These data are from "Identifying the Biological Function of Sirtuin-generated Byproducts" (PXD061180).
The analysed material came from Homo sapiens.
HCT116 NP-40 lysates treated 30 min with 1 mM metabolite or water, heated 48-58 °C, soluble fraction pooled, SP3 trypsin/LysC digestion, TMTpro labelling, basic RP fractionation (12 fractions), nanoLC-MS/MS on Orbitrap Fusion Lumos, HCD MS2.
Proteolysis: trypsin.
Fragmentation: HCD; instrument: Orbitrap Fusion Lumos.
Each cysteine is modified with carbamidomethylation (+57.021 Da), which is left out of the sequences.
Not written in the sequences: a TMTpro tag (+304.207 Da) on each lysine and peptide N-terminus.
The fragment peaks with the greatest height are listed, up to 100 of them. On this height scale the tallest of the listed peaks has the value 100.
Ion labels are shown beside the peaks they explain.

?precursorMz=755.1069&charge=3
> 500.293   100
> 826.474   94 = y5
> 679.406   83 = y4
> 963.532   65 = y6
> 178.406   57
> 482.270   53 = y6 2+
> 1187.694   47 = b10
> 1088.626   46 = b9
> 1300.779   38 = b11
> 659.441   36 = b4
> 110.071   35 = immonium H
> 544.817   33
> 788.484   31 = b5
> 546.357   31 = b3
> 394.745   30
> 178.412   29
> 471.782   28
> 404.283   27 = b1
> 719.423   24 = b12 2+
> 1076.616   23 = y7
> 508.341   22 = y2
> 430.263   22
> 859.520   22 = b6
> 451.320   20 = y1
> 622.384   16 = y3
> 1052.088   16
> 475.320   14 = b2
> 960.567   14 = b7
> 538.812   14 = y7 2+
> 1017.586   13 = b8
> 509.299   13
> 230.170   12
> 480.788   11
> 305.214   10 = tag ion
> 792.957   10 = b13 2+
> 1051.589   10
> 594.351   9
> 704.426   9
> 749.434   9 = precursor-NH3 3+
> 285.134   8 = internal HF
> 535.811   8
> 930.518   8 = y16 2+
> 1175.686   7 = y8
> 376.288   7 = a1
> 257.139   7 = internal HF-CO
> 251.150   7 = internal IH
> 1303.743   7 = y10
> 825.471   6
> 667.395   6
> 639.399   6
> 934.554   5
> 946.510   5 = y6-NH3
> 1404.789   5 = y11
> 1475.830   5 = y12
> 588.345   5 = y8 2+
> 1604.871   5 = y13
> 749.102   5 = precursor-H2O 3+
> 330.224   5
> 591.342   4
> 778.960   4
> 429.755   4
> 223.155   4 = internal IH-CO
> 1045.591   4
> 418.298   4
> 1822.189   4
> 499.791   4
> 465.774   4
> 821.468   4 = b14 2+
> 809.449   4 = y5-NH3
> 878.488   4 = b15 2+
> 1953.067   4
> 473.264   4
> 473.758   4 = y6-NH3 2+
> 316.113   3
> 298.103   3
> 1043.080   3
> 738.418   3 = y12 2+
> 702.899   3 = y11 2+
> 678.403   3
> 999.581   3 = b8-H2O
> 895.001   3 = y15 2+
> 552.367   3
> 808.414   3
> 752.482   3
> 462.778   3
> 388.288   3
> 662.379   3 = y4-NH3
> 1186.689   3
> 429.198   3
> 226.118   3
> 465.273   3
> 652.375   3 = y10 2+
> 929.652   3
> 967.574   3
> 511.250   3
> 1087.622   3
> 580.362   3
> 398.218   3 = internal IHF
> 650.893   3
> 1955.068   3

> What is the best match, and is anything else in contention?
VAAIEATGAVIHFGNGK - 0.99

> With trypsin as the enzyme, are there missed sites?
There are none.

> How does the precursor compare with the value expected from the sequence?
Taking 755.1067 as the calculated m/z, the error equals +0.3 ppm.

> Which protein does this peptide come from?
Dynein axonemal assembly factor 5 (DNAAF5, Q86Y56), residues 225 to 241.

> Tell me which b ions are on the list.
b1, b2, b3, b4, b5, b6, b7, b8, b9, b10, b11, b12, b13, b14 and b15.